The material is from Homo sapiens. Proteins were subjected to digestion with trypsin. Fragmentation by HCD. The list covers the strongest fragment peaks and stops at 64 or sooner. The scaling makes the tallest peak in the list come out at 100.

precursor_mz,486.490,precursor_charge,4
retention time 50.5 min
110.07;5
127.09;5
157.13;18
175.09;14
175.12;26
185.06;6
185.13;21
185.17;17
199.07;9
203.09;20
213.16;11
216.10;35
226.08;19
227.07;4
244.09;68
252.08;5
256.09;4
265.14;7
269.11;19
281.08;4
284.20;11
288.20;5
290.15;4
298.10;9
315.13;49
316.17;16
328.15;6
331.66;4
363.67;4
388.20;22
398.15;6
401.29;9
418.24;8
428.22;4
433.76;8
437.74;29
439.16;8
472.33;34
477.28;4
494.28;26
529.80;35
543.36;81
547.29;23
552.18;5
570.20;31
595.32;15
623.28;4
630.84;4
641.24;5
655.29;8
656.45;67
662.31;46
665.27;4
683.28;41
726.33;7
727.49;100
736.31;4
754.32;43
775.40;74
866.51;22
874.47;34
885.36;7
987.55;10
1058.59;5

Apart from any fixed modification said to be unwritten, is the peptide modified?
No, nothing to report.

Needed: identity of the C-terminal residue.
Arginine (R).

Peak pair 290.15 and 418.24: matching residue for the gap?
It works out to 128.09, which fits lysine (K) (residue mass 128.09).

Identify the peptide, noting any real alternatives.
* MHEGDLAMALVLDEKDR (secure, 99%)

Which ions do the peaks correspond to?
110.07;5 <H immonium>
127.09;5 <?>
157.13;18 <internal LA-28>
175.09;14 <internal AM-28>
175.12;26 <y1>
185.06;6 <?>
185.13;21 <internal LA>
185.17;17 <internal LV-28>
199.07;9 <?>
203.09;20 <internal AM>
213.16;11 <internal LV>
216.10;35 <?>
226.08;19 <?>
227.07;4 <?>
244.09;68 <?>
252.08;5 <?>
256.09;4 <?>
265.14;7 <y4-18(2+)>
269.11;19 <b2>
281.08;4 <?>
284.20;11 <internal ALV>
288.20;5 <?>
290.15;4 <y2>
298.10;9 <?>
315.13;49 <?>
316.17;16 <internal LAM>
328.15;6 <?>
331.66;4 <y5(2+)>
363.67;4 <?>
388.20;22 <y6(2+)>
398.15;6 <b3>
401.29;9 <?>
418.24;8 <y3>
428.22;4 <?>
433.76;8 <?>
437.74;29 <y7(2+)>
439.16;8 <internal HEGD>
472.33;34 <?>
477.28;4 <?>
494.28;26 <y8(2+)>
529.80;35 <y9(2+)>
543.36;81 <?>
547.29;23 <y4>
552.18;5 <?>
570.20;31 <b5>
595.32;15 <y10(2+)>
623.28;4 <?>
630.84;4 <y11(2+)>
641.24;5 <?>
655.29;8 <a6>
656.45;67 <?>
662.31;46 <y5>
665.27;4 <b6-18>
683.28;41 <b6>
726.33;7 <a7>
727.49;100 <?>
736.31;4 <b7-18>
754.32;43 <b7>
775.40;74 <y6>
866.51;22 <?>
874.47;34 <y7>
885.36;7 <b8>
987.55;10 <y8>
1058.59;5 <y9>

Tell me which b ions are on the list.
b2, b3, b5, b6, b7 and b8.